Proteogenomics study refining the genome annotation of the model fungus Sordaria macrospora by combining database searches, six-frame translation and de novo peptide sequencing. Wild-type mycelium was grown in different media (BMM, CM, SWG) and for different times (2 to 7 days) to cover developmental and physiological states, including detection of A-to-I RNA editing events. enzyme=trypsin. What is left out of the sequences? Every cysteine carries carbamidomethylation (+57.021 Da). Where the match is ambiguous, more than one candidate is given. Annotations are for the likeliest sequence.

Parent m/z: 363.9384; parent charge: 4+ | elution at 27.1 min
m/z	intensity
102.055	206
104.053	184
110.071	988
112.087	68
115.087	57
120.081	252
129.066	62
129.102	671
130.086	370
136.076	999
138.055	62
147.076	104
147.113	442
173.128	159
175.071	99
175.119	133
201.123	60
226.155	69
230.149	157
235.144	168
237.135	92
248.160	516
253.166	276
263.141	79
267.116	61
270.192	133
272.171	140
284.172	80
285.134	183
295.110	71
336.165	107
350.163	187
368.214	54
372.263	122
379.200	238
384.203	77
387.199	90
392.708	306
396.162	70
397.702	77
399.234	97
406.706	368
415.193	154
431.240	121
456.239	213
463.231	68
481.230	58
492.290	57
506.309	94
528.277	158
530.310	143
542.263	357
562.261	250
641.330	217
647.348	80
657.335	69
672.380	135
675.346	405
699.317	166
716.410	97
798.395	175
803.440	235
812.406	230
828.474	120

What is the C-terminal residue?
K, that is, lysine.

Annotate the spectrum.
147.11 is y1 +K, 248.16 is y2 +T, 379.20 is y3 +M, 542.26 is y4 +Y, 641.33 is y5 +V, 463.23 is y7++ +FH, 270.19 is b2 +LR, 399.23 is b3 +E, 528.28 is b4 +E, 675.35 is b5 +F, 812.41 is b6 +H, 406.71 is b6++, 456.24 is b7++ +V, 129.10 is y1-H2O, 130.09 is y1-NH3, 230.15 is y2-H2O, 253.17 is b2-NH3, 657.34 is b5-H2O, 397.70 is b6-H2O++, 647.35 is a5, 235.14 is VY-CO internal, 237.14 is HV internal, 263.14 is VY internal, 267.12 is YM-CO internal, 285.13 is FH internal, 295.11 is YM internal, 384.20 is FHV internal, 415.19 is REE internal, 562.26 is REEF internal, 102.06 is imm E, 104.05 is imm M, 110.07 is imm H, 112.09 is imm R-NH3, 120.08 is imm F, 136.08 is imm Y

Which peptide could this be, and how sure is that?
LREEFHVYMTK
P(correct): 99%
Looks chimeric with: SSISSVVFHK [z=3] - 175.07 is b2, 284.17 is y2, 431.24 is y3, 530.31 is y4, 716.41 is y6, 803.44 is y7